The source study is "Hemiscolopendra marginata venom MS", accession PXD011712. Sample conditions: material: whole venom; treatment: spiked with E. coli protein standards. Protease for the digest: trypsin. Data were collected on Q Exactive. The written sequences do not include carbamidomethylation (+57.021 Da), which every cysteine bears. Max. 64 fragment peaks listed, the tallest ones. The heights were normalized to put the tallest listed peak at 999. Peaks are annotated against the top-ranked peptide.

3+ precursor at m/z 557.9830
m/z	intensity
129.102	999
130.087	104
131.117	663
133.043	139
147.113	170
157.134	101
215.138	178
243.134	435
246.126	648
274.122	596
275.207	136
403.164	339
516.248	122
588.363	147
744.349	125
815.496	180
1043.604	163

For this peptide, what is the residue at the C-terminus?
K (lysine).

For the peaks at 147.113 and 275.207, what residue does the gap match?
Between the peaks lies a gap of 128.094, matching lysine (K), for which the residue mass is 128.095.

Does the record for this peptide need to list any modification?
No reportable modification.

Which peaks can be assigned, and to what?
129.102 is y1-H2O; 246.126 is a2; 274.122 is b2; 243.134 is int LE; 403.164 is int CLE; 815.496 is y7; 215.138 is int LE-CO; 147.113 is y1; 1043.604 is y9; 588.363 is y5; 133.043 is imm C(cam); 275.207 is y2; 744.349 is b6; 516.248 is b4; 130.087 is y1-NH3

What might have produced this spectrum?
ICLELDIVQEAIKK [firm]